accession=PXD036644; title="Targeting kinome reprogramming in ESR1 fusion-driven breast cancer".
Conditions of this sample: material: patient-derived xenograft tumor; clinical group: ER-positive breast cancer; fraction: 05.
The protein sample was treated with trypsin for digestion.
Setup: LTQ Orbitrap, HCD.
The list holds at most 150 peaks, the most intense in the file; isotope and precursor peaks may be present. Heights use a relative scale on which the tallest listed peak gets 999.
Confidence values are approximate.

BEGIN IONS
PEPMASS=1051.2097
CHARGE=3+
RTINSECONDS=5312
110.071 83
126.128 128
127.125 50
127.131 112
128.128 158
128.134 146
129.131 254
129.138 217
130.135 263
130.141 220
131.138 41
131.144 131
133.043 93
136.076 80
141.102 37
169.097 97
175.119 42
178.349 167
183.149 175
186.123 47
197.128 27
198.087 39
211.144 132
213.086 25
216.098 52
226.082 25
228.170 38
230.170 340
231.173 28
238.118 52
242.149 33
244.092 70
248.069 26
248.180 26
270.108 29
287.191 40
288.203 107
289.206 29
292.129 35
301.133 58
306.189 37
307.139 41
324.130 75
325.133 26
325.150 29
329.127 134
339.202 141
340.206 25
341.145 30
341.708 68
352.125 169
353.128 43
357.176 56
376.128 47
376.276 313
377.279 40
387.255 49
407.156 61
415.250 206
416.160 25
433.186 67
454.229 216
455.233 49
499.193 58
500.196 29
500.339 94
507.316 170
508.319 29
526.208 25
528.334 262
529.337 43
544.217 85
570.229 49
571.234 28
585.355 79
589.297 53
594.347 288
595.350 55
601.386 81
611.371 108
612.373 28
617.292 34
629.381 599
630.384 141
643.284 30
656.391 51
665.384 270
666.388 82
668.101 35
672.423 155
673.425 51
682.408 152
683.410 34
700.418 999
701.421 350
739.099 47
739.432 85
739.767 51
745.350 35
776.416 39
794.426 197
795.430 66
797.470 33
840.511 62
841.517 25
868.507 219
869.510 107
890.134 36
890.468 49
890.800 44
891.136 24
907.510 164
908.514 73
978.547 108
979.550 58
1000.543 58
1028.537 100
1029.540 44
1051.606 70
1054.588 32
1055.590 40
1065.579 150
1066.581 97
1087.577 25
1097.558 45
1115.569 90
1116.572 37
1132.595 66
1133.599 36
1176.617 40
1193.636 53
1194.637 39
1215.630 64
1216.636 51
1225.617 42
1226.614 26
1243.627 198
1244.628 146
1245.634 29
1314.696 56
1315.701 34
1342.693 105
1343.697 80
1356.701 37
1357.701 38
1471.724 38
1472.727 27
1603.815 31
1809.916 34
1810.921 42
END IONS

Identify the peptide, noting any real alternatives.
[+229.1629]-GQLTAPAC[+57.0215]SQVPLQDYQSALEASMK[+229.1629]
P(correct): 99%
Competing matches: none

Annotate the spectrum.
b_5 = 700.418, b_4 = 629.381, b_5 isotope = 701.421, intact tag = 230.170, y_1 = 376.276, y_3 = 594.347, y_4 = 665.384, tag reporter = 130.135, b_3 = 528.334, tag reporter = 129.131, tag reporter = 130.141, b_7 = 868.507, tag reporter = 129.138, int. PLQD = 454.229, b_2 = 415.250, b_10 = 1243.627, y_5 = 794.426, int. PL-CO = 183.149, y_2 = 507.316, y_6 = 907.510, tag reporter = 128.128, a_5 = 672.423, b_5-H2O = 682.408, y_8 = 1065.579, b_10 isotope = 1244.628, tag reporter = 128.134, int. PLQ = 339.202, b_4 isotope = 630.384, int. PAC[+57.0215] = 329.127, int. PL = 211.144, tag reporter = 131.144, tag reporter = 126.128, tag reporter = 127.131, b_4-H2O = 611.371, y_7 = 978.547, b_7 isotope = 869.510, b_11 = 1342.693, b_8 = 1028.537, int. AP = 169.097, y_8 isotope = 1066.581, a_3 = 500.339, immonium C(cam) = 133.043, b_9 = 1115.569, int. PAC[+57.0215]SQ = 544.217, y_4 isotope = 666.388, a_4 = 601.386, immonium Y = 136.076, b_11 isotope = 1343.697, y_6 isotope = 908.514, int. QD = 244.092, y_5 isotope = 795.430, a_10 = 1215.630, a_7 = 840.511, int. QDY = 407.156, y_7 isotope = 979.550, a_8 = 1000.543, a_11 = 1314.696, int. LQD = 357.176, y_3 isotope = 595.350, y_9 = 1193.636, int. SQ = 216.098, a_5 isotope = 673.425, a_10 isotope = 1216.636, tag reporter = 127.125, int. PLQD isotope = 455.233, a_2 = 387.255, int. C[+57.0215]SQ = 376.128, b_9-H2O = 1097.558, b_8 isotope = 1029.540, b_3 isotope = 529.337, y_14 isotope = 1810.921, b_10-H2O = 1225.617, tag reporter = 131.138, y_1 isotope = 377.279, y_9-NH3 = 1176.617, b_1 = 287.191, y_9 isotope = 1194.637, int. SQ-H2O = 198.087, y_5-H2O = 776.416, y_11 = 1471.724, y_10 isotope = 1357.701, y_10 = 1356.701, int. AP-CO = 141.102, b_9 isotope = 1116.572, int. PLQDYQ = 745.350, int. YQ = 292.129, b_5-H2O isotope = 683.410, a_11 isotope = 1315.701, int. PLQDY = 617.292, y_14 = 1809.916, int. QL = 242.149, b_6 = 797.470, int. PAC[+57.0215]SQV = 643.284, b_10 2nd isotope = 1245.634, y_2 isotope = 508.319, b_4-H2O isotope = 612.373, intact tag isotope = 231.173, int. VP = 197.128, y_11 isotope = 1472.727, b_10-H2O isotope = 1226.614, int. C[+57.0215]S = 248.069, int. PLQ isotope = 340.206, a_7 isotope = 841.517, a_9 = 1087.577, int. PAC[+57.0215]S = 416.160

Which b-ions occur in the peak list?
b1, b2, b3, b4, b5, b6, b7, b8, b9, b10 and b11.

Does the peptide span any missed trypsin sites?
The peptide contains none.